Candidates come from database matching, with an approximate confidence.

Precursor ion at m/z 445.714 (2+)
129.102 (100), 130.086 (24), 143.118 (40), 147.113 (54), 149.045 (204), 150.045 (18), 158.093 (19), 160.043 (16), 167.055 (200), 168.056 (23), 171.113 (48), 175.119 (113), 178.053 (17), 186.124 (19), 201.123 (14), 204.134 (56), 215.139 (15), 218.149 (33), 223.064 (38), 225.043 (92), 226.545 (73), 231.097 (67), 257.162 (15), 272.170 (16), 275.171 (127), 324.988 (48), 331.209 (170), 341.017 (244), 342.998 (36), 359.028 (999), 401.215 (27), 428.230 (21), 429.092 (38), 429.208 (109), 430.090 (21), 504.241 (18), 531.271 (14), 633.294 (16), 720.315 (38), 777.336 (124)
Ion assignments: 175.12 = y1 +R; 504.24 = y4 +DVD; 720.32 = y6 +SE; 777.34 = y7 +G; 171.11 = b2 +IG; 158.09 = y1-NH3; 143.12 = a2
Proposed sequence: IGSEDVDR
Confidence: fairly confident
Modifications: none
Bond coverage: 4 of 7
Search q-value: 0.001
Organism: Fervidobacterium changbaicum

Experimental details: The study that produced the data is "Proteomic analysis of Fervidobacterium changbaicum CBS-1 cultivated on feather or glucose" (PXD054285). Sample: Fervidobacterium changbaicum. Experimental condition: strain: CBS-1; genome: CP026721. Digestion was done with trypsin. The mass spectrometer was Orbitrap Exploris 480.